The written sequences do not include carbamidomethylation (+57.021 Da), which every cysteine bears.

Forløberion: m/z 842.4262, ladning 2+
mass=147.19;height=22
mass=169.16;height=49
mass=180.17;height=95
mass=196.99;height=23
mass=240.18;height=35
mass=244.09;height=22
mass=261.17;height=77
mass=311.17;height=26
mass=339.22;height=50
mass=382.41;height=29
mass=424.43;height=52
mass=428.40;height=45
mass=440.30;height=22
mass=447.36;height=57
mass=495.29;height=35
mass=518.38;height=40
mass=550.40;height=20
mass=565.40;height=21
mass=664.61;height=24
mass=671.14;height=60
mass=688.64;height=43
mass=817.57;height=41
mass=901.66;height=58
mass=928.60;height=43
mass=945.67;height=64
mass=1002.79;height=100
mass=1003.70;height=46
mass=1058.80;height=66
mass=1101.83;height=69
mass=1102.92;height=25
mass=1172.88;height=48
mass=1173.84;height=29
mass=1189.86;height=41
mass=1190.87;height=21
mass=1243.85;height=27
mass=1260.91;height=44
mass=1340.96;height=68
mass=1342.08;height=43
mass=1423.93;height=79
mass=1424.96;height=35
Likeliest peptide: IM[Oxidation]YAMLQEGLASNVK
Estimated confidence: 99%
Error: +0.4 ppm | Explained intensity: 41% | From protein: DNA gyrase subunit A (gyrA, Q9RT53) | Observed mass: 1682.838 Da
Assigned peaks:
mass=147.19;height=22 [y1]
mass=169.16;height=49 [?]
mass=180.17;height=95 [?]
mass=196.99;height=23 [?]
mass=240.18;height=35 [?]
mass=244.09;height=22 [?]
mass=261.17;height=77 [b2]
mass=311.17;height=26 [?]
mass=339.22;height=50 [?]
mass=382.41;height=29 [?]
mass=424.43;height=52 [b3]
mass=428.40;height=45 [?]
mass=440.30;height=22 [?]
mass=447.36;height=57 [y4]
mass=495.29;height=35 [b4]
mass=518.38;height=40 [y5]
mass=550.40;height=20 [?]
mass=565.40;height=21 [?]
mass=664.61;height=24 [?]
mass=671.14;height=60 [?]
mass=688.64;height=43 [y7]
mass=817.57;height=41 [y8]
mass=901.66;height=58 [?]
mass=928.60;height=43 [?]
mass=945.67;height=64 [y9]
mass=1002.79;height=100 [?]
mass=1003.70;height=46 [?]
mass=1058.80;height=66 [y10]
mass=1101.83;height=69 [?]
mass=1102.92;height=25 [?]
mass=1172.88;height=48 [?]
mass=1173.84;height=29 [?]
mass=1189.86;height=41 [y11]
mass=1190.87;height=21 [y11 isotope]
mass=1243.85;height=27 [y12-17]
mass=1260.91;height=44 [y12]
mass=1340.96;height=68 [?]
mass=1342.08;height=43 [?]
mass=1423.93;height=79 [y13]
mass=1424.96;height=35 [y13 isotope]

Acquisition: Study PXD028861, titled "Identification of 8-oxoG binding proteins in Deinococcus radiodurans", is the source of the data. The biological source of the sample is Deinococcus radiodurans R1 = ATCC 13939 = DSM 20539. Sample details: strain: R1 (ATCC 13939); material: whole-cell lysate; genotype: wild type; treatment: 8-oxoG-modified RNA bait; medium: TGY; time: harvested at OD600 0.8; extract: RNA affinity pull-down eluate. The protease used was trypsin. Fragmentation type: HCD. Fragment masses are of low resolution, good to about 0.5 m/z.